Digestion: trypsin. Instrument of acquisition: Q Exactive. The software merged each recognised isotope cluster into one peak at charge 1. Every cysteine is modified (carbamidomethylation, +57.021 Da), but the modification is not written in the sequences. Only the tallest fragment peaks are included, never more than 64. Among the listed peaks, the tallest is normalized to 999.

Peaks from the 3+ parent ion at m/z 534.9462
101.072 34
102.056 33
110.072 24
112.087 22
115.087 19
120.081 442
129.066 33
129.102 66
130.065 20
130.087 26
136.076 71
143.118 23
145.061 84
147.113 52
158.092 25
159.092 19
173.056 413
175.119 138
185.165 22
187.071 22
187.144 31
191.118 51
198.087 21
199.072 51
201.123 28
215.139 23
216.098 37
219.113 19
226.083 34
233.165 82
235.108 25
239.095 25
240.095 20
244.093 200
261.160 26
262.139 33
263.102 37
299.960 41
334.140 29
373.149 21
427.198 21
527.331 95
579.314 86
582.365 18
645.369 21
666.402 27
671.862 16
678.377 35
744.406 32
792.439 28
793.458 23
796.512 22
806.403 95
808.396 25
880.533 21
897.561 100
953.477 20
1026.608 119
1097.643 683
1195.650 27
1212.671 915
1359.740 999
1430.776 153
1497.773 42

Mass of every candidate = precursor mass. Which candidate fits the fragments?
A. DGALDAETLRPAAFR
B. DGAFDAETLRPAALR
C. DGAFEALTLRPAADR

DGAFDAETLRPAALR, option B.

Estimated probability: 0.99
Peak identities: 175.119 is y1, 527.331 is y5, 796.512 is y7, 897.561 is y8, 1026.608 is y9, 1097.643 is y10, 1212.671 is y11, 1359.740 is y12, 1430.776 is y13, 744.406 is y14 2+, 173.056 is b2, 244.093 is b3, 158.092 is y1-NH3, 666.402 is y6-NH3, 880.533 is y8-NH3, 1195.650 is y11-NH3, 671.862 is y12-NH3 2+, 226.083 is b3-H2O, 373.149 is b4-H2O, 145.061 is a2, 216.098 is a3, 101.072 is int(GA-CO), 129.066 is int(GA), 187.071 is int(DA), 187.144 is int(TL-CO), 191.118 is int(AF-CO), 215.139 is int(TL), 219.113 is int(AF), 235.108 is int(FD-CO), 263.102 is int(FD), 334.140 is int(AFD), 102.056 is E immonium, 112.087 is R-NH3 immonium, 120.081 is F immonium